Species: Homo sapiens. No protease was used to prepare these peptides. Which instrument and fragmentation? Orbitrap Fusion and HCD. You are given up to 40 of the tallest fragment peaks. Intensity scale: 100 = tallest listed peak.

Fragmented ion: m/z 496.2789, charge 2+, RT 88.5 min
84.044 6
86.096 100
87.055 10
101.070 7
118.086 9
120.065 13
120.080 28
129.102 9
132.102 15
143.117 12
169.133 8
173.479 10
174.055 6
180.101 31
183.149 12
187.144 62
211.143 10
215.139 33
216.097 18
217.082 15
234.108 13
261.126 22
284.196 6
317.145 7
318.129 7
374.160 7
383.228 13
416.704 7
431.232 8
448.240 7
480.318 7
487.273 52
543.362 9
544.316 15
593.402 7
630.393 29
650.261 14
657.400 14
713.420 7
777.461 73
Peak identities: 120.065 is y1 | 234.108 is y2 | 448.240 is y4 | 261.126 is b2 | 431.232 is b4 | 544.316 is b5 | 657.400 is b6 | 216.097 is y2-H2O | 217.082 is y2-NH3 | 317.145 is y3-H2O | 318.129 is y3-NH3 | 713.420 is y7-H2O | 480.318 is b5-CH4SO | 593.402 is b6-CH4SO | 487.273 is precursor-H2O++ | 187.144 is internal-LT-CO | 215.139 is internal-LT | 284.196 is internal-LGL | 86.096 is Imm-L/I | 87.055 is Imm-N
Sequences that fit:
  LM[+15.9949]LGLLTNT, firm
Modified residues: oxidation on M2
Error: +1.3 ppm
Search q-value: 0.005
Protein's organism: Homo sapiens
Residues whose order the peaks leave open: L1-M2, L3-G4